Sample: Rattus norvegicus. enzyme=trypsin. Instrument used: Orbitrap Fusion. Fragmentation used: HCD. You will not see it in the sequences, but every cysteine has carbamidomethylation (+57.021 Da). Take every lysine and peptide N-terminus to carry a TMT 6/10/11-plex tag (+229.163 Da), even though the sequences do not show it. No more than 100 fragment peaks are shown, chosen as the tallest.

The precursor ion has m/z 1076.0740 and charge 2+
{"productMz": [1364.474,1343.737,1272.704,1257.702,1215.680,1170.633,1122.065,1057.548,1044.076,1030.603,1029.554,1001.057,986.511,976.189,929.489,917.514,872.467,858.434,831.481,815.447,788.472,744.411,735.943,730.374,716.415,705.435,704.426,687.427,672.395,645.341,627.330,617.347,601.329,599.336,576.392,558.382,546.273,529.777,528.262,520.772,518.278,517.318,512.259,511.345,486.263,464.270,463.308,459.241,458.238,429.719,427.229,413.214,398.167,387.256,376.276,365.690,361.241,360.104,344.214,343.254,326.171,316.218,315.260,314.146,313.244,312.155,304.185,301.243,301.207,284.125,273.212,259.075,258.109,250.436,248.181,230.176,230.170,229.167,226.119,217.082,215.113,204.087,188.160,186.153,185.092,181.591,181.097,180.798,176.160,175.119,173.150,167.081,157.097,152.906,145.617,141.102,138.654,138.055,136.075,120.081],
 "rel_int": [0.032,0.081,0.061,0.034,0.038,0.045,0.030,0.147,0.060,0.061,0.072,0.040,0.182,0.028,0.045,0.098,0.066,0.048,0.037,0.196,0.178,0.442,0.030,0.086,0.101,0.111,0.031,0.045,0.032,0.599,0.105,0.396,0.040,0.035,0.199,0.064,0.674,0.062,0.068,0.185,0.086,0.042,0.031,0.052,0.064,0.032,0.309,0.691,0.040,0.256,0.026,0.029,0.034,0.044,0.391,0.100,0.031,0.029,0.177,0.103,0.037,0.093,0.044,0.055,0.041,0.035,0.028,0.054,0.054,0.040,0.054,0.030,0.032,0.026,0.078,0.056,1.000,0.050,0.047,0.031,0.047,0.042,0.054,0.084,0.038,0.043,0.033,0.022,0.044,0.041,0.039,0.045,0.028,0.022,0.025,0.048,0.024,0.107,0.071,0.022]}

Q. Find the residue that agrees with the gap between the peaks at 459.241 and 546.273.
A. The spacing of 87.032 matches serine (S), whose residue mass is 87.032.

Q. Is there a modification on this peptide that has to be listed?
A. Yes, the peptide carries oxidation on M13.

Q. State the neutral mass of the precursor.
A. Applying (m/z − 1.00728) × 2 yields 2150.133 Da.

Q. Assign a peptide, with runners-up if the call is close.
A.
- NDSVVAGGGAIEM(+15.99)ELSK [confident, 99%]

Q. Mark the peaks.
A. 230.170: whole tag; 316.218: a1; 344.214: b1; 376.276: y1; 459.241: b2; 463.308: y2; 518.278: a3; 528.262: b3-H2O; 546.273: b3; 558.382: y3-H2O; 576.392: y3; 617.347: a4; 627.330: b4-H2O; 645.341: b4; 687.427: y4-H2O; 705.435: y4; 716.415: a5; 744.411: b5; 788.472: y5-CH4SO; 815.447: b6; 872.467: b7; 917.514: y6-CH4SO; 929.489: b8; 986.511: b9; 1029.554: a10; 1030.603: y7-CH4SO; 1044.076: precursor-CH4SO++; 1057.548: b10; 1170.633: b11; 1215.680: y10-CH4SO; 1272.704: y11-CH4SO; 1343.737: y12-CH4SO